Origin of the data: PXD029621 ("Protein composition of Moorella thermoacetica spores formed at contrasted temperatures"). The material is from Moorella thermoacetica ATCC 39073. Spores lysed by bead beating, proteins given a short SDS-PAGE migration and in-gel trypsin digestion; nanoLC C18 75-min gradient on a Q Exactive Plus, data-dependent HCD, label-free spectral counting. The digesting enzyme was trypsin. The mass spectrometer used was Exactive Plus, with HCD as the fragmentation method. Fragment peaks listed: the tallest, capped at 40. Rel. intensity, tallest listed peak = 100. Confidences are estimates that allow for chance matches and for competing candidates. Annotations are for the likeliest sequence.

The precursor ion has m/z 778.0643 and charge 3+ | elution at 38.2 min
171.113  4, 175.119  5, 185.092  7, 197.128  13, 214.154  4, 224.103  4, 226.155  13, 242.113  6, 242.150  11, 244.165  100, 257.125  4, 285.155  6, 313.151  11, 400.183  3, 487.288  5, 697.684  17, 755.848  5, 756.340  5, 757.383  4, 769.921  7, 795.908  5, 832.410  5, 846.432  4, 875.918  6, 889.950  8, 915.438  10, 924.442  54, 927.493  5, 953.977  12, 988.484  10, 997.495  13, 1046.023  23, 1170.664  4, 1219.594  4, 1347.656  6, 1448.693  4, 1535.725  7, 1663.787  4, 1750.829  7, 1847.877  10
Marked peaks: y2 at 244.17, y4 at 487.29, y14++ at 795.91, y15++ at 846.43, y16++ at 889.95, y18++ at 953.98, y19++ at 997.50, y20++ at 1046.02, y20+++ at 697.68, b3 at 242.15, y2-H2O at 226.16, y19-H2O++ at 988.48, a3 at 214.15, int. AV at 171.11, int. PS at 185.09, int. VP at 197.13, int. PSG-H2O at 224.10, int. PSG at 242.11, int. PSGA at 313.15, int. PSGAS at 400.18
Peptide call: AAVPSGASTGAYEAVELRDKDPK - highly likely, 90%
Molecular formula: C100H162N28O36; Calculated monoisotopic mass: 2331.1707 Da; Error: +0.2 ppm; Share of listed intensity explained: 63%; Bonds covered: 8 of 22; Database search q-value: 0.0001